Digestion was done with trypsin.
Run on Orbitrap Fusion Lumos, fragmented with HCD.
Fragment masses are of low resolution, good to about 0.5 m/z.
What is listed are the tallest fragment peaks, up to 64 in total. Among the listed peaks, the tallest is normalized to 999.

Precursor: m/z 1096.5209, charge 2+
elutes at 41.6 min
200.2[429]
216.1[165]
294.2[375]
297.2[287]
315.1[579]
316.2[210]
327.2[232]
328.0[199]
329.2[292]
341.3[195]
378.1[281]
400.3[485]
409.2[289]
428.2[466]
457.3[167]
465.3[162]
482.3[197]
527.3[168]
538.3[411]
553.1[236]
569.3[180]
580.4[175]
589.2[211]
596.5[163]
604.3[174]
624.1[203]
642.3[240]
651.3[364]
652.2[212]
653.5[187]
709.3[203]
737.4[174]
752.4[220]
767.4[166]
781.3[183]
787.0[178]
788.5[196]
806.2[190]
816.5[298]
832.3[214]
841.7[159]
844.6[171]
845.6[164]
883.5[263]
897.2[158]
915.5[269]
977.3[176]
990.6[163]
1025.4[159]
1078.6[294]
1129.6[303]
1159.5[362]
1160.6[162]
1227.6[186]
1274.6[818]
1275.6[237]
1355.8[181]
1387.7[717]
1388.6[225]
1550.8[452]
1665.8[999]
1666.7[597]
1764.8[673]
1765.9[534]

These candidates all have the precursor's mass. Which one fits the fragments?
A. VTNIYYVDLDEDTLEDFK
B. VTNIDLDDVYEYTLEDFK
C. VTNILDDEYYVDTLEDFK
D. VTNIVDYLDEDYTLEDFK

D = VTNIVDYLDEDYTLEDFK.

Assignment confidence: secure
Peaks accounted for:
m/z 294.2: y2+
m/z 297.2: b3-H2O+
m/z 315.1: b3+
m/z 400.3: a4+
m/z 409.2: y3+
m/z 428.2: b4+
m/z 527.3: b5+
m/z 538.3: y4+
m/z 580.4: y9++
m/z 642.3: b6+
m/z 651.3: y5+
m/z 752.4: y6+
m/z 788.5: b7-NH3+
m/z 915.5: y7+
m/z 1159.5: y9+
m/z 1160.6: y9+ isotope
m/z 1274.6: y10+
m/z 1275.6: y10+ isotope
m/z 1387.7: y11+
m/z 1388.6: y11+ isotope
m/z 1550.8: y12+
m/z 1665.8: y13+
m/z 1666.7: y13+ isotope
m/z 1764.8: y14+
m/z 1765.9: y14+ isotope